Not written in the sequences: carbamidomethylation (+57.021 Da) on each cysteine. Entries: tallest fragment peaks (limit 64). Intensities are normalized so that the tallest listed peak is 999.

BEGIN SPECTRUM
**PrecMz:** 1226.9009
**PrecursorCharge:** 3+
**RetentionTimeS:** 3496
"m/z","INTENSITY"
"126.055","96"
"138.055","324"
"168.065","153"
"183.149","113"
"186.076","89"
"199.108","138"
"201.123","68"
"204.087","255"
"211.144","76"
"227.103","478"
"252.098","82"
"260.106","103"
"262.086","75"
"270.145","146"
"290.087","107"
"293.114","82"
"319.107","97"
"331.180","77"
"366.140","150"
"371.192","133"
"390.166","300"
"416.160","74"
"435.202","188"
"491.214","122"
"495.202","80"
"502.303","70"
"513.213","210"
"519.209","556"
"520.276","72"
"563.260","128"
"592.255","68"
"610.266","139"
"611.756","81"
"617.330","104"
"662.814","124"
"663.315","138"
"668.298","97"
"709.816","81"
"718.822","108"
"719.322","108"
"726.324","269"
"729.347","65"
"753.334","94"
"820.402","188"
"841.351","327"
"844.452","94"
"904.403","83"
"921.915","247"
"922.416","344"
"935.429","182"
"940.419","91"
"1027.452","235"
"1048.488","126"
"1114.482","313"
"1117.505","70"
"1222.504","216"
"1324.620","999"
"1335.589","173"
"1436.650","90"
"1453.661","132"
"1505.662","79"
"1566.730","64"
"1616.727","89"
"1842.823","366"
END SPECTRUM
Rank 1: TCGPPPPIDN[Deamidated]GDITSLSLPEYEPLSSVDYQCQK
How sure: probable
Close rivals: none
Elemental formula: C159H244N38O58S2; Precursor error: +1.5 ppm; Bond coverage: 20 of 32; Organism: Mus musculus; Residues the ladder does not order: T1-C2, P7-I8, N10-D12, T14-L18, P19-E20, P23-L24, C31-K33
Matched peaks: PI-CO internal = 183.149, PE-CO internal = 199.108, SL internal = 201.123, PI internal = 211.144, PE internal = 227.103, b2 = 262.086, EY internal = 293.114, b3 = 319.107, PEY internal = 390.166, b4 = 416.160, y3 = 435.202, b5-H2O = 495.202, PPPPI internal = 502.303, b5 = 513.213, PEYE internal = 519.209, PPPID internal = 520.276, y4 = 563.260, b6-H2O = 592.255, b6 = 610.266, PPPPID internal = 617.330, y11(2+) = 662.814, y11(2+)+i = 663.315, y12-NH3(2+) = 718.822, y12-NH3(2+)+i = 719.322, y5 = 726.324, PEYEPL internal = 729.347, b8 = 820.402, y6 = 841.351, y15(2+) = 921.915, y7-H2O = 922.416, b9 = 935.429, y7 = 940.419, y8 = 1027.452, y9 = 1114.482, b12 = 1222.504, y11 = 1324.620, b13 = 1335.589, y12 = 1453.661, b15-H2O = 1505.662, y13 = 1616.727, y15 = 1842.823

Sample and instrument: Source organism: Mus musculus. The sample: material: blood plasma. The protein sample was treated with trypsin for digestion. The data were collected using HCD fragmentation.